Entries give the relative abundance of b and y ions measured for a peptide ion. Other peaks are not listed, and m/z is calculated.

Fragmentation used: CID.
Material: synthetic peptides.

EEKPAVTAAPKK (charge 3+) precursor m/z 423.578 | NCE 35
308.195	100	y6++
372.261	75	y3
443.298	50	y4
514.335	75	y5
561.811	25	b11++
615.382	50	y6

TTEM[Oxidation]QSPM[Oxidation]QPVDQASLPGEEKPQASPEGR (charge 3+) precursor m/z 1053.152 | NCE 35
458.236	4	y4
485.259	3	y9++
545.268	5	y5
549.781	2	y10++
607.239	3	b5
614.302	1	y11++
616.305	2	y6
642.813	2	y12++
691.339	100	y13++
694.271	8	b6
747.881	16	y14++
791.324	17	b7
826.916	29	y16++
841.416	30	y8
890.945	43	y17++
938.359	5	b8
948.458	85	y18++
969.511	5	y9
997.993	5	y19++
1066.418	6	b9
1098.554	4	y10
1110.548	4	y21++
1163.471	2	b10
1184.066	5	y22++
1227.596	2	y11
1232.592	98	y23++
1262.539	16	b11
1271.575	1	b23++
1276.108	34	y24++
1284.618	1	y12
1307.094	2	b24++
1340.138	3	y25++
1350.610	2	b25++
1377.566	6	b12
1381.671	13	y13
1413.655	4	y26++
1463.658	2	b27++
1478.177	2	y27++
1505.625	4	b13
1576.662	3	b14
1663.694	2	b15
1776.778	11	b16
1780.882	3	y17

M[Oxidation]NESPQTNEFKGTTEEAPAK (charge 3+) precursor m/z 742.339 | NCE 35
262.086	6	b2
315.203	3	y3
373.190	1	y7++
386.240	6	y4
391.128	11	b3
478.160	8	b4
515.282	3	y5
516.272	5	y10++
589.806	8	y11++
644.325	5	y6
654.328	4	y12++
690.298	2	b12++
703.272	4	b6
711.349	5	y13++
761.873	7	y14++
825.902	3	y15++
846.420	3	y8
874.429	83	y16++
903.442	11	y9
918.362	100	b8
920.389	5	b16++
955.907	3	b17++
982.466	40	y18++
1031.537	4	y10
1039.952	9	b19++
1047.405	1	b9
1178.605	1	y11
1194.473	2	b10

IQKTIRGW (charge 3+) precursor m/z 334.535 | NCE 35
205.097	5	y1
242.150	12	b2
262.119	2	y2
316.679	12	y5++
370.245	5	b3
370.742	5	b6++
380.727	52	y6++
399.253	7	b7++
418.220	14	y3
444.756	100	y7++
531.304	10	y4
632.352	7	y5